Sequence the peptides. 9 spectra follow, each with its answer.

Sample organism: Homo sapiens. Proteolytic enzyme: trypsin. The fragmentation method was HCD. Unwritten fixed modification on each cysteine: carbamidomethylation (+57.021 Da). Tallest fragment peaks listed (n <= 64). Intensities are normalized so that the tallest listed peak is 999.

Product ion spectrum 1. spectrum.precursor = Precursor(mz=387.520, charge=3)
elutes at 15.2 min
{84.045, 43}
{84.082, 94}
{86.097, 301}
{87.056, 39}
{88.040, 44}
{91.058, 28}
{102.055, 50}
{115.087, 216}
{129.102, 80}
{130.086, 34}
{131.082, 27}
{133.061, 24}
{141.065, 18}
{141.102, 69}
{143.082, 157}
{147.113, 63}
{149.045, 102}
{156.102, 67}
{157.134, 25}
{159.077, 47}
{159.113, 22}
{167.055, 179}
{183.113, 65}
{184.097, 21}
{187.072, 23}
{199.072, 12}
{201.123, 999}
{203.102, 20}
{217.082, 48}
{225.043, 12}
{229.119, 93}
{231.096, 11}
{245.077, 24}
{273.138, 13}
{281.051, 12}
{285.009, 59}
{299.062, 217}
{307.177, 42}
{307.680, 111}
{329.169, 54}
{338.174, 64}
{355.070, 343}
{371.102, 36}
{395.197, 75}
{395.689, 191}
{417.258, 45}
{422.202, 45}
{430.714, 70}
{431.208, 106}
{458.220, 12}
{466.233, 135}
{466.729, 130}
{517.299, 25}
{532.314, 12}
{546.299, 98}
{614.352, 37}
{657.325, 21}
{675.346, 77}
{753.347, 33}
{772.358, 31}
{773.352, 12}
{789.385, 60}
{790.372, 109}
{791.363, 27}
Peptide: DIAAN[Deamidated]EENRK, 0.85 or something unlisted, 0.15
Elemental formula: C46H77N15O20 | Observed mass: 1159.538 Da
Peak identities: 84.045 = Imm-E-H2O; 84.082 = Imm-K-NH3; 86.097 = Imm-L/I; 87.056 = Imm-N; 88.040 = a1; 102.055 = Imm-E; 115.087 = internal AA-CO; 129.102 = y1-H2O; 130.086 = y1-NH3; 143.082 = internal AA; 147.113 = y1; 159.077 = internal AN[Deamidated]-CO; 187.072 = internal AN[Deamidated]; 201.123 = a2; 217.082 = internal N[Deamidated]E-CO; 229.119 = b2; 245.077 = internal N[Deamidated]E; 329.169 = y5-H2O++; 338.174 = y5++; 395.689 = y6++; 417.258 = y3; 422.202 = y7-H2O++; 431.208 = y7++; 458.220 = y8-NH3++; 466.729 = y8++; 546.299 = y4; 657.325 = y5-H2O; 675.346 = y5; 772.358 = y6-H2O; 773.352 = y6-NH3; 790.372 = y6

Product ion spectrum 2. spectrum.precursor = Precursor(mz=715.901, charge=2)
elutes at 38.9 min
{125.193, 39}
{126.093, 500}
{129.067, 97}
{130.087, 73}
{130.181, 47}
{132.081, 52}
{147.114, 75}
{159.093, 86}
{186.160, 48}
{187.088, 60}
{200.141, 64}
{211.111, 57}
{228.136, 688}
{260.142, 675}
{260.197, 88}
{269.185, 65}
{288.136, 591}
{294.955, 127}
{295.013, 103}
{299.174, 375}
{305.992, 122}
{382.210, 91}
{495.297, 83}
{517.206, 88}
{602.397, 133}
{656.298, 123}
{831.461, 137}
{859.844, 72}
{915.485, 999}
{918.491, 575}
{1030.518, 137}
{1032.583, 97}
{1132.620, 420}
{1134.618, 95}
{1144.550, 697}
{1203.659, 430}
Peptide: [Acetyl]-GKATISNDGATILK, 0.99
Elemental formula: C61H107N17O22 | Observed mass: 1429.787 Da
Peak identities: 129.067 = internal GA; 130.087 = y1-NH3; 147.114 = y1; 200.141 = a2; 211.111 = b2-NH3; 228.136 = b2; 260.197 = y2; 299.174 = b3; 382.210 = b4-H2O; 495.297 = b5-H2O; 602.397 = y6; 831.461 = y8; 918.491 = y9; 1132.620 = y11; 1203.659 = y12

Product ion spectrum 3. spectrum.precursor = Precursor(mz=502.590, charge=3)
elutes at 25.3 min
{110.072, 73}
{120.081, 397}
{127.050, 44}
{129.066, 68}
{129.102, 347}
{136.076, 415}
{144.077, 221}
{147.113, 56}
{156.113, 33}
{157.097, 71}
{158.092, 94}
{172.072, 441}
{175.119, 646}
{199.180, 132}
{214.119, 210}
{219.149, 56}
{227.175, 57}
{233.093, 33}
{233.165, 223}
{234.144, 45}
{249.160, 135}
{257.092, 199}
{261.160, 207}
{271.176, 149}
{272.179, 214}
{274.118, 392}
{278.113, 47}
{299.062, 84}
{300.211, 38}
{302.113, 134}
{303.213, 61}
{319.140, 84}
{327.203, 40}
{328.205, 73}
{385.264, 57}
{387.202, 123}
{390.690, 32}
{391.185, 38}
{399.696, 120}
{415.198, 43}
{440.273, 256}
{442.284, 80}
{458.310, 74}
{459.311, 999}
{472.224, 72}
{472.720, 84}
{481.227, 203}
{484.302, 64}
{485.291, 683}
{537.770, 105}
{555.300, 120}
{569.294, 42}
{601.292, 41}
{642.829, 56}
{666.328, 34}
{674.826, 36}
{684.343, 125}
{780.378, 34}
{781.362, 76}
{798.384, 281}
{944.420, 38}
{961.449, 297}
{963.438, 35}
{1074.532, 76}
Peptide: [Carbamyl]-QFLIYNEDHKR, 0.99
Elemental formula: C67H100N20O20 | Observed mass: 1504.748 Da
Peak identities: 110.072 = Imm-H; 120.081 = Imm-F; 136.076 = Imm-Y; 144.077 = a1; 158.092 = y1-NH3; 172.072 = b1; 175.119 = y1; 199.180 = internal LI-CO; 227.175 = internal LI; 233.165 = internal FL-CO; 261.160 = internal FL; 278.113 = internal YN; 302.113 = b2-NH3; 303.213 = y2; 319.140 = b2; 390.690 = y6-H2O++; 391.185 = y6-NH3++; 399.696 = y6++; 415.198 = b3-NH3; 440.273 = y3; 472.224 = y7-H2O++; 472.720 = y7-NH3++; 481.227 = y7++; 537.770 = y8++; 555.300 = y4; 666.328 = b10++; 684.343 = y5; 780.378 = y6-H2O; 781.362 = y6-NH3; 798.384 = y6; 944.420 = y7-NH3; 961.449 = y7; 1074.532 = y8

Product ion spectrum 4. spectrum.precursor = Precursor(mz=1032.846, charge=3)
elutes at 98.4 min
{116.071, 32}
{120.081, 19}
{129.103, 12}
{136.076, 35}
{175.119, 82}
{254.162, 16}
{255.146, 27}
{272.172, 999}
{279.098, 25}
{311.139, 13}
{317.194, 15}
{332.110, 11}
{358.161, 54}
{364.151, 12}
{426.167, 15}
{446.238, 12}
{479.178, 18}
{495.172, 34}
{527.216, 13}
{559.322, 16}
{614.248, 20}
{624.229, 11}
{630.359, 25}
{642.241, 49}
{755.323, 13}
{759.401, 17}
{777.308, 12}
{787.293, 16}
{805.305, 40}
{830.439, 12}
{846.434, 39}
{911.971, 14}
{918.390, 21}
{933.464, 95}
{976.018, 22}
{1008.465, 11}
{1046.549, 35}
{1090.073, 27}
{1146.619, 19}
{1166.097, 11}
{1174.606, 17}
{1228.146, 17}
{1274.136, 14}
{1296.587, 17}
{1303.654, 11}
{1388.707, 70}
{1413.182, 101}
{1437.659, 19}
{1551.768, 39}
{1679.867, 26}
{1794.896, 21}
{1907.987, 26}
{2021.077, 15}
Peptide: YDTDFYILDKYPLAVRPFYTMPDPR, 0.90
Elemental formula: C147H210N32O40S | Observed mass: 3095.516 Da
Peak identities: 120.081 = Imm-F; 136.076 = Imm-Y; 175.119 = y1; 254.162 = y2-H2O; 255.146 = y2-NH3; 272.172 = y2; 279.098 = b2; 311.139 = internal FY; 332.110 = internal DTD; 364.151 = internal TDF; 426.167 = internal DFY; 479.178 = internal DTDF; 495.172 = b4; 527.216 = internal TDFY; 614.248 = a5; 624.229 = b5-H2O; 642.241 = b5; 777.308 = a6; 787.293 = b6-H2O; 805.305 = b6; 830.439 = y14++; 911.971 = y15++; 918.390 = b7; 976.018 = y16++; 1008.465 = y8-H2O; 1090.073 = y18++; 1146.619 = y19++; 1228.146 = y20++; 1413.182 = b23++; 1437.659 = b11

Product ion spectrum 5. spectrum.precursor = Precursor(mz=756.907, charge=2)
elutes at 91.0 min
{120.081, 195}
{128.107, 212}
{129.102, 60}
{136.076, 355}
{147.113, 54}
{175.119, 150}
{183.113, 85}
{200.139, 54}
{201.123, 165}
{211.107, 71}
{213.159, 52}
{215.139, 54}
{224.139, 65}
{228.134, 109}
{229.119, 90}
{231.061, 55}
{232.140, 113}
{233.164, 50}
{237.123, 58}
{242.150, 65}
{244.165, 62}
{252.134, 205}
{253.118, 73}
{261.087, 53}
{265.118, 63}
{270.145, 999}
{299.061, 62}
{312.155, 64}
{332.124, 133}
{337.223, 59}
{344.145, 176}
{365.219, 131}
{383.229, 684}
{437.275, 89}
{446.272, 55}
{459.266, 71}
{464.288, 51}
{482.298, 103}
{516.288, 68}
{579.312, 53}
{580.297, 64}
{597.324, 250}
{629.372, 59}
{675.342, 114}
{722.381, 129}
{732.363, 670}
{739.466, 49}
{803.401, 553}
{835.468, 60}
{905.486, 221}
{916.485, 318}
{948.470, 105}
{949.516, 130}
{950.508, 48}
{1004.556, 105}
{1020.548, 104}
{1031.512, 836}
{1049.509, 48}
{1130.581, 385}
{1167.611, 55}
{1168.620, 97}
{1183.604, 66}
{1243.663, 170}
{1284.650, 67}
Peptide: [Acetyl]-LNLVDLAGSENIGR, 0.99
Elemental formula: C64H109N19O23 | Observed mass: 1511.799 Da
Peak identities: 128.107 = a1; 175.119 = y1; 200.139 = internal NL-CO; 201.123 = internal DL-CO; 213.159 = internal LV; 228.134 = internal NL; 229.119 = internal DL; 232.140 = y2; 242.150 = a2; 252.134 = b2-H2O; 253.118 = b2-NH3; 270.145 = b2; 365.219 = b3-H2O; 383.229 = b3; 459.266 = y4; 464.288 = b4-H2O; 482.298 = b4; 579.312 = b5-H2O; 580.297 = b5-NH3; 597.324 = b5; 675.342 = y6; 732.363 = y7; 803.401 = y8; 916.485 = y9; 1031.512 = y10; 1130.581 = y11; 1243.663 = y12

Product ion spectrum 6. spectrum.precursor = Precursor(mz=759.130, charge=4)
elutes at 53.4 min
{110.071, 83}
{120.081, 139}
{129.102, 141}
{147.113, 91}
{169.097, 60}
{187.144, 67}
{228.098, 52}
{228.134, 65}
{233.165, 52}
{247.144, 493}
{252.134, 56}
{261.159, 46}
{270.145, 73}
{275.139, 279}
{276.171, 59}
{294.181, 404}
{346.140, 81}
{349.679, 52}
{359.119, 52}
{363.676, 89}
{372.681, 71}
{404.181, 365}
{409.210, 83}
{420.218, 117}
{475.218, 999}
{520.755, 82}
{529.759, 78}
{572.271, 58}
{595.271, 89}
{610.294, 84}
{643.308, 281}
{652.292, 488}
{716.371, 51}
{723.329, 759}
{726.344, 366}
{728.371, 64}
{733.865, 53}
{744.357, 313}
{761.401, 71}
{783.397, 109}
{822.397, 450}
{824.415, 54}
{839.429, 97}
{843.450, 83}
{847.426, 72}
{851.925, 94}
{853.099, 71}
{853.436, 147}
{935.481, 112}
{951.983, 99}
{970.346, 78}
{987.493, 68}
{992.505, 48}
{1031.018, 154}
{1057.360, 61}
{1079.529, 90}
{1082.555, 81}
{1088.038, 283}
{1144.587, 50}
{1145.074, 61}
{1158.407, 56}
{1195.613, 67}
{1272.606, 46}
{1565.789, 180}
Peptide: [Acetyl]-SFEAPATINSASLHPEKEFLVAGGEDFK, 0.90
Elemental formula: C137H205N33O45 | Observed mass: 3032.491 Da
Peak identities: 110.071 = Imm-H; 120.081 = Imm-F; 129.102 = y1-H2O; 147.113 = y1; 169.097 = internal AP; 228.134 = internal IN; 233.165 = internal FL-CO; 252.134 = internal PAT-H2O; 261.159 = internal FL; 270.145 = internal PAT; 276.171 = y2-H2O; 294.181 = y2; 359.119 = internal GGED; 409.210 = y3; 595.271 = y5; 652.292 = y6; 723.329 = y7; 726.344 = b14-NH3++; 822.397 = y8; 851.925 = y15++; 853.099 = y24+++; 853.436 = y24+++ isotope; 935.481 = y9; 951.983 = y17++; 987.493 = y18++; 1031.018 = y19++; 1079.529 = y20-NH3++; 1082.555 = y10; 1088.038 = y20++; 1144.587 = y21++

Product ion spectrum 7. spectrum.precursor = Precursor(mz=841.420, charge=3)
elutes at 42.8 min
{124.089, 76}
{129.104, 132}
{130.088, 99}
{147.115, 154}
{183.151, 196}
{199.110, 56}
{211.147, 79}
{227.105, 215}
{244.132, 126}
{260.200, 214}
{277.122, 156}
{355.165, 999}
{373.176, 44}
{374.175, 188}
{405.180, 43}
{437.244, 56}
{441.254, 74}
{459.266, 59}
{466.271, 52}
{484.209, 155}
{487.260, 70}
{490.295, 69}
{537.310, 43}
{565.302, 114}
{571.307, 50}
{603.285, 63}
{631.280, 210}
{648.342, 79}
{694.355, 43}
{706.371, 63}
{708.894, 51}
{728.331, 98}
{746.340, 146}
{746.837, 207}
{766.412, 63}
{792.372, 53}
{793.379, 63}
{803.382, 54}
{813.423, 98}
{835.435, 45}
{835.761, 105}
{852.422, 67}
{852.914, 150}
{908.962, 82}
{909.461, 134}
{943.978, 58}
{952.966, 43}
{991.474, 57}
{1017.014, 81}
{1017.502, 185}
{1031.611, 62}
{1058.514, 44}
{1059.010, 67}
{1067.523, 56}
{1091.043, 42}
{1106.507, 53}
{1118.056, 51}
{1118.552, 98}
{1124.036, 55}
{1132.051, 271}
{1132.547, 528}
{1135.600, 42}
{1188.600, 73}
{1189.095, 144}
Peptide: WRVEYQEDRNDLVISETELK, 0.99
Elemental formula: C110H172N30O38 | Observed mass: 2521.238 Da
Peak identities: 129.104 = y1-H2O; 130.088 = y1-NH3; 147.115 = y1; 260.200 = y2; 490.295 = y4; 565.302 = y10-NH3++; 571.307 = b4; 706.371 = y6; 708.894 = y12++; 746.340 = b11++; 746.837 = b11++ isotope; 766.412 = y13++; 835.435 = prec-H2O+++; 835.761 = prec-NH3+++; 852.422 = b13++; 908.962 = b14++; 909.461 = b14++ isotope; 943.978 = b15-NH3++; 991.474 = b7; 1017.014 = b16++; 1031.611 = y9; 1058.514 = b17-H2O++; 1059.010 = b17-NH3++; 1067.523 = b17++; 1106.507 = b8; 1132.051 = b18++; 1132.547 = b18++ isotope; 1188.600 = b19++; 1189.095 = b19++ isotope

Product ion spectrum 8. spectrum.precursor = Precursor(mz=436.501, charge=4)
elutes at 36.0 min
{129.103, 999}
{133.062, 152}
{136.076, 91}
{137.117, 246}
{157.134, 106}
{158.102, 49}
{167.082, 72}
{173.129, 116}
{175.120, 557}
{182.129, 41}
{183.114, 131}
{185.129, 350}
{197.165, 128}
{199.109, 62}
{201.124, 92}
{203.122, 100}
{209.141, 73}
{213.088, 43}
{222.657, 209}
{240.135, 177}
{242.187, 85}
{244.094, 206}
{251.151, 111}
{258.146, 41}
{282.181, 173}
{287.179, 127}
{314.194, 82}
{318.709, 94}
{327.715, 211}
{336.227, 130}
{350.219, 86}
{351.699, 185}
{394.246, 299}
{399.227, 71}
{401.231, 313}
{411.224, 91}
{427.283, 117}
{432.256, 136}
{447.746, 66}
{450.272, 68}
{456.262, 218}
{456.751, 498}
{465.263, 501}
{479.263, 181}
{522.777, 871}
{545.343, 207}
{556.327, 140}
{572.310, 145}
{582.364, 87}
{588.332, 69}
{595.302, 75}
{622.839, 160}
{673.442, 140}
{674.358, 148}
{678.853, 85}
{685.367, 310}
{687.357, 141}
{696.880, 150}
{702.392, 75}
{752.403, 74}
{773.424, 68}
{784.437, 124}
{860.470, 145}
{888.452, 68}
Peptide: KIKETVDQVEELRR, 0.99
Elemental formula: C74H131N23O25 | Observed mass: 1741.975 Da
Peak identities: 173.129 = internal TV-CO; 175.120 = y1; 183.114 = internal TV-H2O; 201.124 = internal TV; 222.657 = y3++; 240.135 = internal KE-H2O; 242.187 = b2; 244.094 = internal DQ; 258.146 = internal KE; 287.179 = y4++; 314.194 = y2-NH3; 351.699 = y5++; 399.227 = b7-NH3++; 401.231 = y6++; 427.283 = y3-NH3; 456.262 = y7-H2O++; 456.751 = y7-NH3++; 465.263 = y7++; 522.777 = y8++; 556.327 = y4-NH3; 572.310 = y9++; 582.364 = b5-H2O; 622.839 = y10++; 685.367 = y5-NH3; 687.357 = y11++; 702.392 = y5; 784.437 = y6-NH3

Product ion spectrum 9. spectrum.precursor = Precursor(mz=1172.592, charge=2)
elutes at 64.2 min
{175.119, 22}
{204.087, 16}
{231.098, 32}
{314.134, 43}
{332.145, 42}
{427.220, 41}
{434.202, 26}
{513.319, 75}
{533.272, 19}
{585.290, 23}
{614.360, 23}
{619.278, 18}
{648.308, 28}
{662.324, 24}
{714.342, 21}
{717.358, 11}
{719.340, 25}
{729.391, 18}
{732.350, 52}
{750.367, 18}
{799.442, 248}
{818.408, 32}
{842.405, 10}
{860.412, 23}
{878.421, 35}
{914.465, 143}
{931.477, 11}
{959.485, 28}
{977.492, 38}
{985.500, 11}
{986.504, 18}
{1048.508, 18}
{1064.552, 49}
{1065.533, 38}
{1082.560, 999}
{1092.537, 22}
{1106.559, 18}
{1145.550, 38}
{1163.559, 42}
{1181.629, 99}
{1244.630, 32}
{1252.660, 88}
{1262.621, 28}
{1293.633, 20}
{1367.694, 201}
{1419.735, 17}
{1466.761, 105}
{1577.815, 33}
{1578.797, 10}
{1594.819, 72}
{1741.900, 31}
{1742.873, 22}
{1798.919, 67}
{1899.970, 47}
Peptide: TETITGFQVDAVPAN[Deamidated]GQTPIQR, 0.99
Elemental formula: C101H162N28O36 | Observed mass: 2343.169 Da
Peak identities: 175.119 = y1; 231.098 = b2; 314.134 = b3-H2O; 332.145 = b3; 427.220 = b4-H2O; 434.202 = internal TGFQ; 513.319 = y4; 585.290 = b6-H2O; 614.360 = y5; 732.350 = b7-H2O; 750.367 = b7; 799.442 = y7; 860.412 = b8-H2O; 878.421 = b8; 914.465 = y8; 959.485 = b9-H2O; 977.492 = b9; 985.500 = y9; 1064.552 = y10-H2O; 1065.533 = y10-NH3; 1082.560 = y10; 1092.537 = b10; 1145.550 = b11-H2O; 1163.559 = b11; 1181.629 = y11; 1244.630 = b12-H2O; 1252.660 = y12; 1262.621 = b12; 1367.694 = y13; 1466.761 = y14; 1577.815 = y15-NH3; 1594.819 = y15; 1741.900 = y16; 1798.919 = y17; 1899.970 = y18